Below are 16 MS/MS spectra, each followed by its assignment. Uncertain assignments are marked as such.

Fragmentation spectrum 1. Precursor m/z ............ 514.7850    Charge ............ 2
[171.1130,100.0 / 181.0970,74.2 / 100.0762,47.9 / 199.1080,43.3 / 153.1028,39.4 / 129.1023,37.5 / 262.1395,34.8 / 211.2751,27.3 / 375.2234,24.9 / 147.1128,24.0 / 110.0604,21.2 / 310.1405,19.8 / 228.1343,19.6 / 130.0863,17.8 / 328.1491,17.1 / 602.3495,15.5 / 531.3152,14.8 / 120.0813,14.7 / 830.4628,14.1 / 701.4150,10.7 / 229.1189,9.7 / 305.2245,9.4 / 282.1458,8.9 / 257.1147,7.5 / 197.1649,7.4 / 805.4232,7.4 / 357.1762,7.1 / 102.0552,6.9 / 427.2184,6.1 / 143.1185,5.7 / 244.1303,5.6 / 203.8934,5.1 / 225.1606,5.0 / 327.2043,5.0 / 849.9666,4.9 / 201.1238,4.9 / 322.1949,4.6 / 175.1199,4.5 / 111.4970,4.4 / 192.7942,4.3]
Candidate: (+26)-ATEVAGVIDK (85%) / other (15%)
Mass error: +0.5 ppm
Assigned peaks:
171.11 → a2
181.10 → b2-H2O
199.11 → b2
129.10 → y1-H2O
262.14 → y2
375.22 → y3
147.11 → y1
310.14 → b3-H2O
228.13 → int VAG
130.09 → y1-NH3
328.15 → b3
602.35 → y6
531.32 → y5
830.46 → y8
701.42 → y7
229.12 → int EV
357.18 → int EVAG
102.06 → Imm-E
427.22 → b4
244.13 → y2-H2O
327.20 → int VAGV
201.12 → int EV-CO

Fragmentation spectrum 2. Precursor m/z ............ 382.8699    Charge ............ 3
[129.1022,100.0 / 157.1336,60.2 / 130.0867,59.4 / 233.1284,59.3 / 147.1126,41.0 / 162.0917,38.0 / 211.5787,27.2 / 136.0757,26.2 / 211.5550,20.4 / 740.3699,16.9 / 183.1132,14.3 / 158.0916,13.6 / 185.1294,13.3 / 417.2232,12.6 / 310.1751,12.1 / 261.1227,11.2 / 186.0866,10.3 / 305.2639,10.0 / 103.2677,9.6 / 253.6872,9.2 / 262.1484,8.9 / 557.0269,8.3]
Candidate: (+26)-AYRPPEPYK (85%) / other (15%)
Mass error: +0.8 ppm
Assigned peaks:
129.10 → y1-H2O
130.09 → y1-NH3
233.13 → a2
147.11 → y1
136.08 → Imm-Y
740.37 → b6
417.22 → b3
310.18 → y2
261.12 → b2

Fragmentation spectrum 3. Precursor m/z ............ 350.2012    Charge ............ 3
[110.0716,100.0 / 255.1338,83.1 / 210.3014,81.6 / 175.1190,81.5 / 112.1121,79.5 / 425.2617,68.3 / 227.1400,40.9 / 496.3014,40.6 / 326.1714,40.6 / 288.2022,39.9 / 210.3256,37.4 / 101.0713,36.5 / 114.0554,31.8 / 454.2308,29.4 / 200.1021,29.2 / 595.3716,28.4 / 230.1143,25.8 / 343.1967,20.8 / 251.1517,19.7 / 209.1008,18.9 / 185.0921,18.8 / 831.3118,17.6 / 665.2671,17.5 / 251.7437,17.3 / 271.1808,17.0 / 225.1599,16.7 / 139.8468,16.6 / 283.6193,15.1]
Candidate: (+26)-LDAQVAHLR (90%)
Mass error: -0.7 ppm
Assigned peaks:
110.07 → Imm-H
255.13 → b2
175.12 → y1
112.11 → a1
425.26 → y3
227.14 → a2
496.30 → y4
326.17 → b3
288.20 → y2
101.07 → Imm-Q
454.23 → b4
200.10 → int AQ
595.37 → y5
251.15 → int HL

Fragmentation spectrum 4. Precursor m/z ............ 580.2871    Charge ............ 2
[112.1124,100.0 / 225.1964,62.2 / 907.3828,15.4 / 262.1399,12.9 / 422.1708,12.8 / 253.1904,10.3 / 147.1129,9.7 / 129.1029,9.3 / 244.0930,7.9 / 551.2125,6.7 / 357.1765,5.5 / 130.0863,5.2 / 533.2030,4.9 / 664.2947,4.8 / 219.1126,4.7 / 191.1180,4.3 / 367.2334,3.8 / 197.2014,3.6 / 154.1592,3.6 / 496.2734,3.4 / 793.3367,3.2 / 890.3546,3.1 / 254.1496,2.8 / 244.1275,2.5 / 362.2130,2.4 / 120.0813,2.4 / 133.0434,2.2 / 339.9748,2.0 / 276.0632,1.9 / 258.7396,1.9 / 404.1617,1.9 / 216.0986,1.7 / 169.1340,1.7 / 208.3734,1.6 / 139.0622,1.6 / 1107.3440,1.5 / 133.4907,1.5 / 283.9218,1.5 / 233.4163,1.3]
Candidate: (+26)-LLNEIEC(cam)DK (90%)
Mass error: +0.5 ppm
Assigned peaks:
112.11 → a1
225.20 → a2
907.38 → y7
262.14 → y2
422.17 → y3
253.19 → b2
147.11 → y1
129.10 → y1-H2O
244.09 → int NE
551.21 → y4
357.18 → int LNE
130.09 → y1-NH3
533.20 → y4-H2O
664.29 → y5
367.23 → b3
496.27 → b4
793.34 → y6
890.35 → y7-NH3
244.13 → y2-H2O
133.04 → Imm-C(cam)
276.06 → int C(cam)D
404.16 → y3-H2O
216.10 → int NE-CO

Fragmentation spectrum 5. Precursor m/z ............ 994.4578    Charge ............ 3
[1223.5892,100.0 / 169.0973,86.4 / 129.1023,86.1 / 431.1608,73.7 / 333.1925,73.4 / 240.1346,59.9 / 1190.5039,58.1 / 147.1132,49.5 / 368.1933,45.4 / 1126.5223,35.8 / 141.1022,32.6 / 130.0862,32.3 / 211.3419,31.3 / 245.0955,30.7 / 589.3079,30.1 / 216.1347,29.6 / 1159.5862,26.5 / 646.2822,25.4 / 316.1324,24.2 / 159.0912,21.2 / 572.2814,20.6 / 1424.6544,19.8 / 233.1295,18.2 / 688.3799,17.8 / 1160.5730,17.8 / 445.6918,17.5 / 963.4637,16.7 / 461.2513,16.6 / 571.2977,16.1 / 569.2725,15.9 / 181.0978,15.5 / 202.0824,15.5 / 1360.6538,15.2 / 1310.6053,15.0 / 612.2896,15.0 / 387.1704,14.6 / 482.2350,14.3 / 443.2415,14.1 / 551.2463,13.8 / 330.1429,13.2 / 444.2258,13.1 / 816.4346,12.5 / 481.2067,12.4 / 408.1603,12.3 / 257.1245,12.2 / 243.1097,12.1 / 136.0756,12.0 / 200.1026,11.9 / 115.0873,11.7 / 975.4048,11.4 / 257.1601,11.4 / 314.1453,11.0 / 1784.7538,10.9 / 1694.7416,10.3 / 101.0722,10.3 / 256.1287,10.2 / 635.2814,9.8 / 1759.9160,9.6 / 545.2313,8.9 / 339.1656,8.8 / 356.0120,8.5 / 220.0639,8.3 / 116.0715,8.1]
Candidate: SKPMADPM(diox)AASAPAAQNSPYM(ox)QVQQWK (65%) / SKPM(diox)ADPMAASAPAAQNSPYM(ox)QVQQWK (20%) / other (15%)
The doubt is over which residue is modified.
Assigned peaks, taking the likeliest candidate:
1223.59 → y9
169.10 → int AP
129.10 → y1-H2O
333.19 → y2
240.13 → int APA
1190.50 → b12
147.11 → y1
368.19 → int PAAQ
1126.52 → y8
141.10 → int AP-CO
130.09 → y1-NH3
589.31 → y4
216.13 → b2
1159.59 → y9-CH4SO
159.09 → Imm-W
572.28 → y4-NH3
1424.65 → y11
688.38 → y5
445.69 → b8++
963.46 → y7
461.25 → y3
571.30 → y4-H2O
202.08 → int NS
1360.65 → y11-CH4SO
1310.61 → y10
612.29 → y9++
482.24 → y7++
443.24 → y3-H2O
551.25 → b11-H2O++
444.23 → b4
816.43 → y6
481.21 → b9++
408.16 → int PYM(ox)
257.12 → int QQ
243.11 → int QN
136.08 → Imm-Y
200.10 → int AQ
314.15 → int AQN
256.13 → int SAP
635.28 → b13-H2O++

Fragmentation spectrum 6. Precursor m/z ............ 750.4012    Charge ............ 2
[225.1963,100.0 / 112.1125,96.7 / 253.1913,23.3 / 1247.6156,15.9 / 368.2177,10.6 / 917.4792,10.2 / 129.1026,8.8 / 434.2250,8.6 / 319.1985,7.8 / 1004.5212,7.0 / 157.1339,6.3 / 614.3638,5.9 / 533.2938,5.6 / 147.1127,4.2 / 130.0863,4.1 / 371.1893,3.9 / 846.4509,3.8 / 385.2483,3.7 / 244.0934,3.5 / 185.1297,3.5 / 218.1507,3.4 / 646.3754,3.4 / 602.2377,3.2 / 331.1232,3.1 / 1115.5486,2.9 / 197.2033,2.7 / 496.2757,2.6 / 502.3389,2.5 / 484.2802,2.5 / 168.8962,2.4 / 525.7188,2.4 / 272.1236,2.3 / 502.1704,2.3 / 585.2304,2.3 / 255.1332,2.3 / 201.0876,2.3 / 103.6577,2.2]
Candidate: (+26)-LIDQSAAEIVDTAK (80%) / other (20%)
Assigned peaks:
225.20 → a2
112.11 → a1
253.19 → b2
1247.62 → y12
368.22 → b3
917.48 → y9
129.10 → y1-H2O
434.23 → y4
319.20 → y3
1004.52 → y10
533.29 → y5
147.11 → y1
130.09 → y1-NH3
846.45 → y8
244.09 → int DQ
218.15 → y2
646.38 → y6
331.12 → int DQS
1115.55 → y11-NH3
496.28 → b4
272.12 → int AAE
201.09 → int AE

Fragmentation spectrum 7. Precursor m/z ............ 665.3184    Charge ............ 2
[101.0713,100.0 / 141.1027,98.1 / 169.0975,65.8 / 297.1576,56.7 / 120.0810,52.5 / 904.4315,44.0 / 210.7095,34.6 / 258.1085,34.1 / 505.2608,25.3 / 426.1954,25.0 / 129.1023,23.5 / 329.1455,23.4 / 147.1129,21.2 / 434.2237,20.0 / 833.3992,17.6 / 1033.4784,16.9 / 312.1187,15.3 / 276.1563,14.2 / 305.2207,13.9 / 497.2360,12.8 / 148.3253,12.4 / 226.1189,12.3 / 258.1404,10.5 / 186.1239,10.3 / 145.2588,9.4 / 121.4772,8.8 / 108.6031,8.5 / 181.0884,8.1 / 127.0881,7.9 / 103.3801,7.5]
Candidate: (+26)-AAQEAAAADASAEK (85%) / other (15%)
Mass error: +1.1 ppm
Assigned peaks:
101.07 → Imm-Q
141.10 → a2
169.10 → b2
297.16 → b3
904.43 → y10
258.11 → int QE
505.26 → y5
426.20 → b4
129.10 → y1-H2O
329.15 → int AQE
147.11 → y1
434.22 → y4
833.40 → y9
1033.48 → y11
276.16 → y2
497.24 → b5
258.14 → y2-H2O

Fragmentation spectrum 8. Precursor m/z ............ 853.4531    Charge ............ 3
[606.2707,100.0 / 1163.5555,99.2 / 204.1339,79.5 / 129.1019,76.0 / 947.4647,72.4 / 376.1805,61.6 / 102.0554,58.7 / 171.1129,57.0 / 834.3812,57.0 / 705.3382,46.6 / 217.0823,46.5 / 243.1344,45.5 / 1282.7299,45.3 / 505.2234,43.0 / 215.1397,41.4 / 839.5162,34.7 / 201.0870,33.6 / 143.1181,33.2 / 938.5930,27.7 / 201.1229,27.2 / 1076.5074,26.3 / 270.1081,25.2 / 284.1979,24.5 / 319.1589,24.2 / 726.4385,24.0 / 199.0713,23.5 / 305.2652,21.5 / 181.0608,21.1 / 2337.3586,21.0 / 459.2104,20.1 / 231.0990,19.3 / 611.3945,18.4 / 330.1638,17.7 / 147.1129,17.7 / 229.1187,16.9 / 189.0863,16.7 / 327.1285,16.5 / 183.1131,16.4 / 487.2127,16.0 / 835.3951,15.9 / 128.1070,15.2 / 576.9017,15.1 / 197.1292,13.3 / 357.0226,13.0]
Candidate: (ac)-LKTLIDLVAESGISELEVTEGDGK (35%) / LK(ac)TLIDLVAESGISELEVTEGDGK (30%) / other (35%)
The doubt is over which residue is modified.
Assigned peaks, taking the likeliest candidate:
606.27 → y6
204.13 → y2
129.10 → y1-H2O
947.46 → y9
376.18 → y4
102.06 → Imm-E
171.11 → int VA
834.38 → y8
705.34 → y7
217.08 → int ES
243.13 → int EL
1282.73 → b12
505.22 → y5
215.14 → int TL
839.52 → b7
201.09 → int AE
143.12 → int VA-CO
938.59 → b8
201.12 → int IS
1076.51 → y10
284.20 → b2
319.16 → y3
726.44 → b6
199.07 → int ES-H2O
459.21 → int SELE
231.10 → int TE
330.16 → int ISE
147.11 → y1
229.12 → int ID
189.09 → int ES-CO
183.11 → int IS-H2O
487.21 → y5-H2O
128.11 → a1
197.13 → int TL-H2O

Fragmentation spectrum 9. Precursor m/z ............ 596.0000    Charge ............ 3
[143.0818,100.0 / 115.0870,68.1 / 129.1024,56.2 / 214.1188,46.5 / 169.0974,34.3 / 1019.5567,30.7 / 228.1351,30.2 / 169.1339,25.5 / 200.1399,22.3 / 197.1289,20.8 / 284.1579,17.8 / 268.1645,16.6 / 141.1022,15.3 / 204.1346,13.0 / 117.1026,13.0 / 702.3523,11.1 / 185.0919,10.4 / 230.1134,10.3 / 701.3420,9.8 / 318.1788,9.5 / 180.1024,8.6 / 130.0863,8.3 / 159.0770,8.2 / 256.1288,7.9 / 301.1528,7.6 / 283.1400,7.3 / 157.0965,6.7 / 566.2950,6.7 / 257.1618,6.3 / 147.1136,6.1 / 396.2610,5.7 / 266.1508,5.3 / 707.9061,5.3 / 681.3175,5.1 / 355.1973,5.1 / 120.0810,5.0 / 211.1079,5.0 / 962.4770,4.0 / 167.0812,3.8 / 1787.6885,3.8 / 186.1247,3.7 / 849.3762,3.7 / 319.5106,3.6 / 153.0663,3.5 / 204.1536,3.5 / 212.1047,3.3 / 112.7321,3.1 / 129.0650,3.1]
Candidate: none found

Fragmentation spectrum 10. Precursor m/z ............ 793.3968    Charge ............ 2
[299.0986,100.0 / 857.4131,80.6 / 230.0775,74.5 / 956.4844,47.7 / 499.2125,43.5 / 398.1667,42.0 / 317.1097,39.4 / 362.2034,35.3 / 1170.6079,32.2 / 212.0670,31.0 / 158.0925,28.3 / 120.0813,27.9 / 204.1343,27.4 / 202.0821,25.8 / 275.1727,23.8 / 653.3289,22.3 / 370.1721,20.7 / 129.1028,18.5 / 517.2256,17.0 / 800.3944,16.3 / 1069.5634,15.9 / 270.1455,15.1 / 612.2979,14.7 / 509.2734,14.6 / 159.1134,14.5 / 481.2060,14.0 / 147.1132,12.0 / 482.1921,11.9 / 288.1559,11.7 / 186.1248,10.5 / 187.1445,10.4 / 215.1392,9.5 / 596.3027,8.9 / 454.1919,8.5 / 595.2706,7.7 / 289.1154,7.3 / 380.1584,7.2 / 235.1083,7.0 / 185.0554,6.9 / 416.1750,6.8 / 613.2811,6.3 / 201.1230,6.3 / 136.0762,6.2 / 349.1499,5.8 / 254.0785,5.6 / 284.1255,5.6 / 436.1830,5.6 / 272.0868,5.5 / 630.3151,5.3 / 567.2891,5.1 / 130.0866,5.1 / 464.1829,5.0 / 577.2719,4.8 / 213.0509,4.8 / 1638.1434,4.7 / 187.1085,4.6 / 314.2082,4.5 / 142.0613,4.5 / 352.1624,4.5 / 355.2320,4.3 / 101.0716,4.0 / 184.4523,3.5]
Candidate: (cam)-GDSVTLVGFGSFSAGK (70%) / other (30%)
Assigned peaks:
299.10 → b3-H2O
857.41 → y9
230.08 → b2
956.48 → y10
499.21 → b5-H2O
398.17 → b4-H2O
317.11 → b3
362.20 → y4
1170.61 → y12
212.07 → b2-H2O
120.08 → Imm-F
204.13 → y2
202.08 → a2
275.17 → y3
653.33 → y7
129.10 → y1-H2O
517.23 → b5
800.39 → y8
1069.56 → y11
270.15 → int SVT-H2O
612.30 → b6-H2O
509.27 → y5
147.11 → y1
288.16 → int SVT
186.12 → y2-H2O
187.14 → int TL-CO
215.14 → int TL
596.30 → y6
289.12 → a3
235.11 → int SF
416.18 → b4
201.12 → int VT
349.15 → int GFGS
630.32 → b6
130.09 → y1-NH3
187.11 → y2-NH3
314.21 → int VTL

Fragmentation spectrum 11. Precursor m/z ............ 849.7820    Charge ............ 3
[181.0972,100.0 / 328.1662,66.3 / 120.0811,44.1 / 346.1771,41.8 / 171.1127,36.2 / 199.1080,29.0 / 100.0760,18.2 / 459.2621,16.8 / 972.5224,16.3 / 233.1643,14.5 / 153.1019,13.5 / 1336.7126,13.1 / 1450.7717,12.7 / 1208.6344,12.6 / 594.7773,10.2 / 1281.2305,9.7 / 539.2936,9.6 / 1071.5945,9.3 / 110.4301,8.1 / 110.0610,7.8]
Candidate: (+26)-ATFIVDPDNVIQHVSVNNLNVGR (40%) / other (60%)
Assigned peaks:
181.10 → b2-H2O
328.17 → b3-H2O
120.08 → Imm-F
346.18 → b3
171.11 → a2
199.11 → b2
459.26 → b4
972.52 → y9
1336.71 → y12
1071.59 → y10

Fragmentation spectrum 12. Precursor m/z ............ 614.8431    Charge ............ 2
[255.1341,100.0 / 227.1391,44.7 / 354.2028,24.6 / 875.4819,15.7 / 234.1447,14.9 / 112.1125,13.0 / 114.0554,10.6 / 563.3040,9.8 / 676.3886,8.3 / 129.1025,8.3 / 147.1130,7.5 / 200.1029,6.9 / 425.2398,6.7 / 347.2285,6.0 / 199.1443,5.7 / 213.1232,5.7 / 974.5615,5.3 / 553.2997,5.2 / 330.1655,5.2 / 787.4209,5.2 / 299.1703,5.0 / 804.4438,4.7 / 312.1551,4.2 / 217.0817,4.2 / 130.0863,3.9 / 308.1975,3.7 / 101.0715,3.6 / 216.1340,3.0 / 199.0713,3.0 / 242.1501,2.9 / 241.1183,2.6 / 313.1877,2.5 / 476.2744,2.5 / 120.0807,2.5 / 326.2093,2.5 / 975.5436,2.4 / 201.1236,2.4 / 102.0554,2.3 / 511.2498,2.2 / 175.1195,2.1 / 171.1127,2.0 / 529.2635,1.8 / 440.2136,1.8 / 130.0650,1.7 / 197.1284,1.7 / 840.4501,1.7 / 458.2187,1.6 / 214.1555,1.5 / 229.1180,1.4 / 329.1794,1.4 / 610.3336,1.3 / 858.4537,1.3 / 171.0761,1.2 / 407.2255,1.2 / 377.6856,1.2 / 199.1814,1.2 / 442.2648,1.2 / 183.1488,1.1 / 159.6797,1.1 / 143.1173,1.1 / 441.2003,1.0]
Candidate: (+26)-LDVAQISEISK (85%) / other (15%)
Mass error: +0.5 ppm
Assigned peaks:
255.13 → b2
227.14 → a2
354.20 → b3
875.48 → y8
234.14 → y2
112.11 → a1
563.30 → y5
676.39 → y6
129.10 → y1-H2O
147.11 → y1
200.10 → int AQ
425.24 → b4
347.23 → y3
974.56 → y9
553.30 → b5
330.17 → int ISE
787.42 → y7-NH3
299.17 → int VAQ
804.44 → y7
312.16 → int ISE-H2O
217.08 → int SE
130.09 → y1-NH3
101.07 → Imm-Q
216.13 → y2-H2O
199.07 → int SE-H2O
242.15 → int QI
313.19 → int AQI
476.27 → y4
326.21 → a3
201.12 → int IS
102.06 → Imm-E
171.11 → int VA
214.16 → int QI-CO
329.18 → int QIS
858.45 → y8-NH3
407.23 → b4-H2O
143.12 → int VA-CO

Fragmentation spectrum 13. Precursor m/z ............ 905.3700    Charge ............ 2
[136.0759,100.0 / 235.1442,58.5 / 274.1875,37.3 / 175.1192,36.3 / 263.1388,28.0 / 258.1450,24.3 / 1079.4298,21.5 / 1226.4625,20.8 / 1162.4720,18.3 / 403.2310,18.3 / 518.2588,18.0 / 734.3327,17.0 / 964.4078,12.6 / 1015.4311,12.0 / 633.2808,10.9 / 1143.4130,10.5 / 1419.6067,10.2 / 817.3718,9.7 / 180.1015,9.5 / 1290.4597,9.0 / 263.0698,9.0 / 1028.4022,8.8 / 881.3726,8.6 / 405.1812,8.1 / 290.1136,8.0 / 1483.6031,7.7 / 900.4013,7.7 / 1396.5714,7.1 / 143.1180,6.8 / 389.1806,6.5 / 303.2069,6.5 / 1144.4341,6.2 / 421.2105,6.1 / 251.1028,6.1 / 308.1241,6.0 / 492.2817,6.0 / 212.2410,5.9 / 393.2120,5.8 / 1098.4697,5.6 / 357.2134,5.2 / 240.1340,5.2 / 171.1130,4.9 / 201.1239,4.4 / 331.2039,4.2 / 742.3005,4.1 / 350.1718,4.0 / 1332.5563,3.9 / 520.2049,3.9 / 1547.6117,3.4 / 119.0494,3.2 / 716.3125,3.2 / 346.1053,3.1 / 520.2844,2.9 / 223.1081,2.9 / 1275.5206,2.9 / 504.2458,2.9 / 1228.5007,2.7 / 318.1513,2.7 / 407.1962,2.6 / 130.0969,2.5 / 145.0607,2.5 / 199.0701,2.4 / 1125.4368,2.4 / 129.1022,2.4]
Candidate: VYSGLM(ox)DM(diox)MTDDEVR (55%) / VYSGLM(ox)DMM(diox)TDDEVR (35%)
The doubt is over which residue is modified.
Assigned peaks, taking the likeliest candidate:
136.08 → Imm-Y
235.14 → a2
274.19 → y2
175.12 → y1
263.14 → b2
258.15 → int SGL
1226.46 → y10-CH4SO
403.23 → y3
518.26 → y4
734.33 → y6
633.28 → y5
1290.46 → y10
263.07 → int M(ox)D
1028.40 → y8
881.37 → b8-CH4SO
405.18 → int SGLM(ox)
290.11 → int YSG-H2O
1483.60 → y13-CH4SO
1396.57 → y12-CH4SO
143.12 → int GL-CO
389.18 → b4-H2O
421.21 → int YSGL
251.10 → int YS
308.12 → int YSG
492.28 → a5
240.13 → int SGL-H2O
171.11 → int GL
350.17 → b3
1547.61 → y13
716.31 → y6-H2O
520.28 → b5
223.11 → int YS-CO
318.15 → int GLM(ox)
407.20 → b4
145.06 → int SG
1125.44 → y9-H2O

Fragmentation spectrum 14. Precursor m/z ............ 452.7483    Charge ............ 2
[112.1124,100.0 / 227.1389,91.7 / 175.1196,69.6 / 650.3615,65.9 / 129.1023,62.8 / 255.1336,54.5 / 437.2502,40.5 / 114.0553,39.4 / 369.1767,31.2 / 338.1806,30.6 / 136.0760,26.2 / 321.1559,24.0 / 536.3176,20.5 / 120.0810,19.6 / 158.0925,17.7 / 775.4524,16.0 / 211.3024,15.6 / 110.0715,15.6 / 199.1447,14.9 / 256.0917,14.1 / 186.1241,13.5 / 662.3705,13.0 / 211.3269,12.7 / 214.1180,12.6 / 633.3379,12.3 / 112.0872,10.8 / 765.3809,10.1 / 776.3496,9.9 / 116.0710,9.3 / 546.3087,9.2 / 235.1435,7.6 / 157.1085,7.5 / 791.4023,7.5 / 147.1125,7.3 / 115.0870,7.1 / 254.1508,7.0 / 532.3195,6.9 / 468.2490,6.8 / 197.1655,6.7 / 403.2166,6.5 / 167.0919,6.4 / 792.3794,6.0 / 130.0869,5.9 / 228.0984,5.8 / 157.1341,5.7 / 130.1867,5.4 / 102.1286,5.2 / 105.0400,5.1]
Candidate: (+26)-LDNVVYR (85%) / other (15%)
Mass error: +0.7 ppm
Assigned peaks:
112.11 → a1
227.14 → a2
175.12 → y1
650.36 → y5
255.13 → b2
437.25 → y3
369.18 → b3
338.18 → y2
136.08 → Imm-Y
321.16 → y2-NH3
536.32 → y4
158.09 → y1-NH3
199.14 → int VV
186.12 → int NV-CO
214.12 → int NV
633.34 → y5-NH3
112.09 → Imm-R-NH3
765.38 → y6
157.11 → y1-H2O
468.25 → b4

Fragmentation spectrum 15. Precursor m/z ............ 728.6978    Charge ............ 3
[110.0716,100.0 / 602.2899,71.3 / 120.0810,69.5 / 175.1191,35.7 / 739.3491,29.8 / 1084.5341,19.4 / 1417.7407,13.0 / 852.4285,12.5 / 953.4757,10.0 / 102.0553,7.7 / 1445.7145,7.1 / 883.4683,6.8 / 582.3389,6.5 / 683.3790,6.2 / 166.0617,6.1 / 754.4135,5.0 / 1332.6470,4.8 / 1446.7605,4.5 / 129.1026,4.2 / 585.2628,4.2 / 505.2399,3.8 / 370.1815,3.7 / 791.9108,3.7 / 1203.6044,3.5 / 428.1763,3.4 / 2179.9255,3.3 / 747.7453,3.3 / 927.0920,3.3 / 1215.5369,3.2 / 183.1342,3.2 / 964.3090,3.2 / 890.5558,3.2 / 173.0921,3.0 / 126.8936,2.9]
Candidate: (ac)-RVQGVTAESGGFTIHPNTDR (75%) / other (25%)
Assigned peaks:
110.07 → Imm-H
602.29 → y5
120.08 → Imm-F
175.12 → y1
739.35 → y6
1084.53 → b11
1417.74 → a14
852.43 → y7
953.48 → y8
102.06 → Imm-E
1445.71 → b14
883.47 → b8
582.34 → b5
683.38 → b6
754.41 → b7
1332.65 → b13
585.26 → y5-NH3
505.24 → y4
370.18 → y6++
791.91 → b15++
428.18 → int PNTD
173.09 → int TA

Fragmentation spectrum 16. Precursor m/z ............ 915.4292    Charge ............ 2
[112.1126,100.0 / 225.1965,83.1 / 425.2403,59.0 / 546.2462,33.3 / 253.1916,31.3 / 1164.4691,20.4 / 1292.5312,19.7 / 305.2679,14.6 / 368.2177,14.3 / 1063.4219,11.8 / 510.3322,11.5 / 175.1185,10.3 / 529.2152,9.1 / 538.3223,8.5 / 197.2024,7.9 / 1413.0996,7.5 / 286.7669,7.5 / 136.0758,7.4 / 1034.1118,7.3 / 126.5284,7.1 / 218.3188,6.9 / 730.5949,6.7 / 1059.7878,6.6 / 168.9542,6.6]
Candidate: (+26)-ILDGLQTDELC(cam)PC(cam)NR (90%)
Mass error: -0.5 ppm
Assigned peaks:
112.11 → a1
225.20 → a2
425.24 → b4
546.25 → y4
253.19 → b2
1164.47 → y9
1292.53 → y10
368.22 → b3
1063.42 → y8
175.12 → y1
529.22 → y4-NH3
538.32 → b5

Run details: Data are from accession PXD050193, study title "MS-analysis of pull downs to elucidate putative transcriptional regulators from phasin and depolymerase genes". The biological source of the sample is Cupriavidus necator H16. Digested with trypsin. Which instrument? Q Exactive HF. Charge deconvolution was applied to those fragments whose charge was readable.